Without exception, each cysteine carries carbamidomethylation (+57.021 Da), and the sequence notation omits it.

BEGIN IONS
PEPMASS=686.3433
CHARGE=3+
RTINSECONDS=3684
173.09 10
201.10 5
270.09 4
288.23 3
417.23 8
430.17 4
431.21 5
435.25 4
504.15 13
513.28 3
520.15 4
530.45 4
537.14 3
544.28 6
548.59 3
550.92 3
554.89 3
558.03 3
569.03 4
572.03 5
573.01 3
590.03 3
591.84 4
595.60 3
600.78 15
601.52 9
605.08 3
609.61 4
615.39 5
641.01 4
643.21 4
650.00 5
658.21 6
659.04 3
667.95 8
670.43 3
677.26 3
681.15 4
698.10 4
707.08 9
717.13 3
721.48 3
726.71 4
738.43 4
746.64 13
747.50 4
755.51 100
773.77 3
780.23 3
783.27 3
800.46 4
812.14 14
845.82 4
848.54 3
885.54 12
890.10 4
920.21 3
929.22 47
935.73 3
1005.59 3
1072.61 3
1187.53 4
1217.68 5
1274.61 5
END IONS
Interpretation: SISFIPPDGEFELMRYR
Confidence: 0.99
Modified residues: none
Formula: C94H141N23O27S
Backbone bonds with an ion: 8 of 16
Measured neutral mass: 2056.008 Da
Fragment matches: 173.09 a2, 201.10 b2, 270.09 b3-H2O, 288.23 b3, 417.23 b4-H2O, 435.25 b4, 504.15 y12³⁺, 600.78 y9²⁺, 658.21 y10²⁺, 707.08 y11²⁺, 738.43 y5, 746.64 y12-H2O²⁺, 755.51 y12²⁺, 812.14 y13²⁺, 885.54 y14²⁺, 929.22 y15²⁺

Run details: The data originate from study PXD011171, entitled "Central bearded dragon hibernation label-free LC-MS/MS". Source species: Pogona vitticeps. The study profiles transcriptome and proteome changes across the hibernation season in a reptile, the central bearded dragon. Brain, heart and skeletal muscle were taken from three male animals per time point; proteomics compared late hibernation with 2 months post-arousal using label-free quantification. The protease here was trypsin. What were the spectra measured on? Orbitrap Fusion Lumos. Expect fragment mass errors of up to 0.5 m/z.